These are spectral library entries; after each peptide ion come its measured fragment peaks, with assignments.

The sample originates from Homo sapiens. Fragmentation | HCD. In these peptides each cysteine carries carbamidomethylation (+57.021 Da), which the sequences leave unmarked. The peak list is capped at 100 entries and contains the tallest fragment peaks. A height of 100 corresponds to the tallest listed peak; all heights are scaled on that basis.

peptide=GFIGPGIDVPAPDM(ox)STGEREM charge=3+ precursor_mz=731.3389
101.071	6	?
102.055	12	immonium E
110.071	16	?
120.081	69	immonium F
129.102	18	?
130.086	13	?
136.076	23	?
141.102	16	int. PA-CO
143.118	8	?
147.113	17	?
155.081	16	int. GP
159.092	8	?
169.097	22	int. PA
173.128	7	?
177.102	32	a2
185.092	12	int. PD-CO
187.108	6	?
187.144	23	?
191.118	28	?
205.097	26	b2
212.103	8	int. GPG
213.087	33	int. PD
215.139	11	?
219.113	18	?
226.119	6	?
240.171	9	?
244.165	8	?
268.166	10	int. IGP
273.160	7	?
297.192	12	?
318.182	10	b3
325.187	11	int. IGPG
337.188	6	?
360.122	26	int. PDM(ox)
365.182	6	?
375.203	9	b4
381.177	7	int. PAPD
383.192	43	int. PGID
394.210	8	?
422.202	12	?
435.200	12	y3
440.213	22	?
454.265	7	?
482.263	16	int. PGIDV
510.208	6	?
511.283	8	?
521.272	7	?
529.275	7	b6
539.281	15	?
543.727	10	?
552.735	21	y10-CH4SO++
553.228	9	?
564.246	7	y4
566.722	7	?
575.729	12	y10-H2O++
576.227	14	y10-NH3++
584.734	100	y10++
600.818	17	?
620.254	6	y11++
621.264	45	y5
624.355	7	b7-H2O
642.361	9	b7
659.773	6	y12-H2O++
668.777	34	y12++
707.366	9	?
718.315	7	y13++
722.311	34	y6
725.354	6	?
743.362	6	?
757.383	9	b8
791.333	6	y7-H2O
801.417	7	?
808.415	8	?
808.624	17	?
809.022	7	?
809.343	45	y7
831.034	9	?
834.059	15	?
834.237	19	?
834.438	18	?
834.637	18	?
834.837	9	?
838.449	12	b9-H2O
839.437	7	?
856.455	23	b9
865.948	13	?
892.379	17	y8-CH4SO
893.397	8	?
925.485	7	?
930.466	21	?
956.380	23	y8
987.009	18	?
1007.394	17	?
1024.552	14	b11
1026.525	8	?
1071.403	21	y9
1104.464	22	y10-CH4SO
1168.456	35	y10
1272.552	21	y12-CH4SO
1336.556	31	y12
Confidence in the match: 99%

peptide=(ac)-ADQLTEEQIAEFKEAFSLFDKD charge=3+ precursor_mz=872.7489
101.071	8	immonium Q
102.055	6	immonium E
110.071	7	?
114.055	39	b1
120.081	34	immonium F
129.066	6	?
129.102	59	?
133.061	32	?
136.075	13	?
137.116	22	?
173.092	4	?
185.129	5	int. IA
185.165	5	?
187.147	4	?
197.128	7	int. LT-H2O
199.108	6	?
199.181	4	?
201.124	5	int. SL
201.188	3	?
213.159	6	?
215.139	5	int. LT
225.125	4	?
226.081	14	?
226.118	20	?
227.100	4	?
229.082	49	b2
231.097	14	int. TE
242.152	4	?
244.092	100	int. DQ
244.118	5	?
244.129	8	y2-H2O
246.107	38	?
258.108	15	int. EQ
262.139	26	y2
272.485	4	?
312.155	6	?
326.171	6	?
329.910	4	?
339.129	4	b3-H2O
357.140	61	b3
360.140	4	y3-NH3
369.143	5	?
377.166	19	y3
391.198	4	int. FDK
423.190	4	?
470.224	16	b4
488.198	6	int. TEEQ
524.234	22	y4
553.254	6	b5-H2O
571.271	7	b5
601.281	6	?
637.315	4	y5
654.198	4	?
654.312	4	?
724.356	7	y6
773.880	4	y13++
875.454	5	?
894.451	6	y15++
940.369	6	?
942.454	5	y8
958.962	5	y16++
959.470	9	y16++ isotope
1023.985	8	?
1071.488	14	y9
1074.001	24	y18++
1074.516	31	?
1130.547	9	y19++
1346.655	9	y11
1475.710	5	y12
1546.725	19	y13
1725.510	5	?
Confidence in the match: 99%